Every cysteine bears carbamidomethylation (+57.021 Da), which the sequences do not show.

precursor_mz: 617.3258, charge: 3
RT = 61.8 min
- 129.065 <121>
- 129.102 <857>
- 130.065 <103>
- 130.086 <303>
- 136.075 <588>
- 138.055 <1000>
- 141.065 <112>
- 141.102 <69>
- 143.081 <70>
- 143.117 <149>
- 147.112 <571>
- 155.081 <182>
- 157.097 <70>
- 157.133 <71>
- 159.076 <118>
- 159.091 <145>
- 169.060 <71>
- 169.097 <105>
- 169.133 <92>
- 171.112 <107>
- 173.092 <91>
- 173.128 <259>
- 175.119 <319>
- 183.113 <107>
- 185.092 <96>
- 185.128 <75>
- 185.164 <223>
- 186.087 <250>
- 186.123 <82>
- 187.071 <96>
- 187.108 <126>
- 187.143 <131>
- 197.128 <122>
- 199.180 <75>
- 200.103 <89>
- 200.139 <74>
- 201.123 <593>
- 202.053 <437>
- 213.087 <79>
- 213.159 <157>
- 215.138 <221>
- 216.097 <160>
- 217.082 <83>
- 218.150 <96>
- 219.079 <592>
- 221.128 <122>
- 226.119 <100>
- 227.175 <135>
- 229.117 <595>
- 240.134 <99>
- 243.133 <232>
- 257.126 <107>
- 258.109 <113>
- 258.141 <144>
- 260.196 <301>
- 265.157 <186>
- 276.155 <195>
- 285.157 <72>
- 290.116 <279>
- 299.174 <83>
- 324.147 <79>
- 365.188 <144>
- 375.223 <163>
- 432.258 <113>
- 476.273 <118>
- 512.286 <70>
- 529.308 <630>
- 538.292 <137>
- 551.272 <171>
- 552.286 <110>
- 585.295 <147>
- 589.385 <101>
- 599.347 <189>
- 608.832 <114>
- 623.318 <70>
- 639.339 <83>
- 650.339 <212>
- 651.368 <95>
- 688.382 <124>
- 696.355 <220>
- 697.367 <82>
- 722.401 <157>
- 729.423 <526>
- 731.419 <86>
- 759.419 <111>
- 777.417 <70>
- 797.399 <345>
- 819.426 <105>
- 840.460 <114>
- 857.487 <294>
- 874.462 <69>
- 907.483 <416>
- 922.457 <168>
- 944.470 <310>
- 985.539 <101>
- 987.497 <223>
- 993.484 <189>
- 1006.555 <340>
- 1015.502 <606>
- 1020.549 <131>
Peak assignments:
ion	m/z
y5	529.308
y7	729.423
y1	175.119
y8	857.487
b5	650.339
b9	993.484
y5++	265.157
b4	551.272
b8	922.457
Imm-W	159.091
b3	365.188
y8-NH3	840.460
y4	432.258
y10	985.539
a2	200.139
y5-NH3	512.286
Peptide call: VQHWVSQGAQLSPSVAR - 99%
Modifications: none | Elemental formula: C81H128N26O24 | Theoretical neutral mass: 1848.9595 Da | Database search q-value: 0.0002 | Neutral mass: 1848.956 Da | Residues whose order the peaks leave open: V1-H3, S6-Q7, L11-S12, S14-A16
Probably co-isolated: VEVGQAIYVEK [z=2] - y1 147.112, b2 229.117, y2 276.155, y3 375.223, y5 651.368, y6 722.401, y8 907.483, y9 1006.555

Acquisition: Digestion of the proteins employed trypsin. The instrument was Q Exactive Plus, and the fragmentation method was HCD.